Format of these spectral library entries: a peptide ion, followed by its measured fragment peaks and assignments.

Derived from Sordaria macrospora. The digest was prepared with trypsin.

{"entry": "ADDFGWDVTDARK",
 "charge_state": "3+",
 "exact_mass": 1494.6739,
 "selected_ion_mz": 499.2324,
 "Mz": [115.087,120.081,129.055,129.102,130.086,132.081,136.075,141.066,147.113,159.076,159.091,182.045,185.056,187.071,187.108,205.097,216.113,231.061,235.107,242.077,244.108,246.155,259.123,263.070,263.102,295.666,302.097,303.213,320.123,345.200,359.134,374.251,385.149,402.715,403.160,421.173,435.149,462.231,478.207,487.239,489.278,495.754,506.200,561.298,569.164,572.318,588.333,590.326,621.224,655.313,658.311,671.385,676.326,689.393,712.822,735.407,786.407,787.389,804.421,919.421,990.504,1047.525,1048.512,1194.586],
 "abundance": [71,353,25,52,26,87,31,496,58,338,435,73,32,372,47,44,151,57,347,44,195,117,102,32,123,37,227,34,94,29,184,484,40,55,58,37,56,73,33,48,164,92,97,48,45,24,48,561,47,79,59,25,119,480,73,129,54,37,1000,52,173,722,59,227],
 "ann": ["","Imm-F","","y1-H2O","y1-NH3","","","","y1","a2","Imm-W","","","b2","","int. FG","int. GW-CO","int. DD","int. DF-CO","","int. GW","","","","int. DF","y5^2+","b3","y2","int. DFG","y6^2+","int. GWD","y3","","y7^2+","","","int. DDFG","","","y8-NH3^2+","y4","y8^2+","int. DFGW","","","y5-H2O","","y5","","y11^2+","","y6-H2O","","y6","y12^2+","","y7-H2O","y7-NH3","y7","","y8","y9","","y10"]}
Confidence: 99%